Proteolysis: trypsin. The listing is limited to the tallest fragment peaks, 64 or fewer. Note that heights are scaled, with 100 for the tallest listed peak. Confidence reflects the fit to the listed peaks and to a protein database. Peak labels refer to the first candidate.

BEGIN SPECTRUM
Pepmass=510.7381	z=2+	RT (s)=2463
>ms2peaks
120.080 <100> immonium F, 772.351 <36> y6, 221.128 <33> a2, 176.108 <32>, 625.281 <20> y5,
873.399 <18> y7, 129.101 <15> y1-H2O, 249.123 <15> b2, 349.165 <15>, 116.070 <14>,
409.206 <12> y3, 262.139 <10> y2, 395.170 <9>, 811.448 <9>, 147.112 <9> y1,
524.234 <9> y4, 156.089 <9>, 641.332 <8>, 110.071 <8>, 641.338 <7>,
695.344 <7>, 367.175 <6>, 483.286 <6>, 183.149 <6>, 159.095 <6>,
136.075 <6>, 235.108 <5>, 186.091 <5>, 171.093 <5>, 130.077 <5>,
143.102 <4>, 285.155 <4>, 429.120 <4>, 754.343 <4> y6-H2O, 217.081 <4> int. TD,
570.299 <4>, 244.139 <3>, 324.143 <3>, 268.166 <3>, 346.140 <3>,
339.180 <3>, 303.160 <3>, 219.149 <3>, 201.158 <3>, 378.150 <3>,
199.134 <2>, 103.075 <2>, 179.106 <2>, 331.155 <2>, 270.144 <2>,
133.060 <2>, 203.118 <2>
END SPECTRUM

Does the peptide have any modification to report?
Modifications to report: none.

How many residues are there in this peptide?
It has 8 residues.

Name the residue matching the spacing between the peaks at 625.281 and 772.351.
Spacing 147.070 -> phenylalanine (F), residue mass 147.068.

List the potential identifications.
{"FTFTDFDK": "almost certain, 99%"}

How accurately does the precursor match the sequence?
Against the calculated m/z of 510.7373, the error is +1.6 ppm.

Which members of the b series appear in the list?
b2.